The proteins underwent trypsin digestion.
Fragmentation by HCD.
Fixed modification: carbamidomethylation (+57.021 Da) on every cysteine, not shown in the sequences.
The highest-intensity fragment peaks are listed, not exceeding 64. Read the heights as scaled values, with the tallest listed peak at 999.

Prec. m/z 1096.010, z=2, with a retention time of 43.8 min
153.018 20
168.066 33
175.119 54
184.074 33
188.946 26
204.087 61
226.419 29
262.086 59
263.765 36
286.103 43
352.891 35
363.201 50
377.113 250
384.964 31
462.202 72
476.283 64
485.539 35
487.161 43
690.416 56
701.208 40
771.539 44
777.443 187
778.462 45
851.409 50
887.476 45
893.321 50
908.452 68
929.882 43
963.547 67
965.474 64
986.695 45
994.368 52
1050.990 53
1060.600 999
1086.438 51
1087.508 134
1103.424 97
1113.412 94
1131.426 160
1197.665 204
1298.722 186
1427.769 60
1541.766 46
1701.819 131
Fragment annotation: y1 +R at 175.12, y3 +ST at 363.20, y4 +L at 476.28, y6 +TI at 690.42, y7 +S at 777.44, y9 +SV at 963.55, y10 +P at 1060.60, y11 +H at 1197.67, y12 +T at 1298.72, y13 +E at 1427.77, y14 +N at 1541.77, y15 +C at 1701.82, y15++ at 851.41, y17++ +DI at 965.47, b2 +TC at 262.09, b3 +D at 377.11, b7 at 893.32, b8 +T at 994.37, b9 +H at 1131.43, b9-H2O at 1113.41, a9 at 1103.42, precursor-NH3++ at 1087.51
Peptide call: TCDICNETHPSVSTILSTR
Confidence in the match: secure, 99%
Share of listed intensity explained: 77%
Backbone bonds with an ion: 14 of 18
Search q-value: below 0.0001
Precursor neutral mass: 2190.005 Da
Order not fixed by the main ion series: T1-C2, S11-V12, T14-I15, S17-T18